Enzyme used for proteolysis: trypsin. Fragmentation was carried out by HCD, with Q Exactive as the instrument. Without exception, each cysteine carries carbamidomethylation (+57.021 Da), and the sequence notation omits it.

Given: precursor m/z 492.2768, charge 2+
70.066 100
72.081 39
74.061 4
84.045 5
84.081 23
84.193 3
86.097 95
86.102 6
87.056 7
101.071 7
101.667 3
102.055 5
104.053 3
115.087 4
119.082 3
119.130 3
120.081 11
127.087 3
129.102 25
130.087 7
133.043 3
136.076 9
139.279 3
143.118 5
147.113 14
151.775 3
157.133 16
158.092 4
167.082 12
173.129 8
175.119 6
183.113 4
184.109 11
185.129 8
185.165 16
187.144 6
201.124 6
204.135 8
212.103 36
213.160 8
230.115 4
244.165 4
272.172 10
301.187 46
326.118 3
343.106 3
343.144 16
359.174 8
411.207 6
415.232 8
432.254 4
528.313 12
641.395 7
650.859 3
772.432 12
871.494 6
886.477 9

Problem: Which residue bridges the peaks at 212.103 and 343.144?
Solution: The observed gap, 131.041, agrees with the residue mass of methionine (M), 131.040.

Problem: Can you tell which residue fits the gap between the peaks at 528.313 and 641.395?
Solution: A gap of 113.082 fits leucine or isoleucine (L/I), residue mass 113.084.

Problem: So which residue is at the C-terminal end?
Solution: That is lysine (K).

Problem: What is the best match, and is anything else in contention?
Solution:
#1 PNMILNPGK | strong

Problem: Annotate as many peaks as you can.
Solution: immonium P (70.066), immonium L/I (86.097), y3 (301.187), b2 (212.103), y1-H2O (129.102), immonium K-NH3 (84.081), b3 (343.144), y1 (147.113), y5 (528.313), y7 (772.432), a2 (184.109), y8 (886.477), y2 (204.135), y4 (415.232), int NMI (359.174), y1-NH3 (130.087), immonium N (87.056), y6 (641.395), b3-NH3 (326.118), immonium M (104.053)

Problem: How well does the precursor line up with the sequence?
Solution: The computed m/z is 492.2708; the error is therefore +12.2 ppm.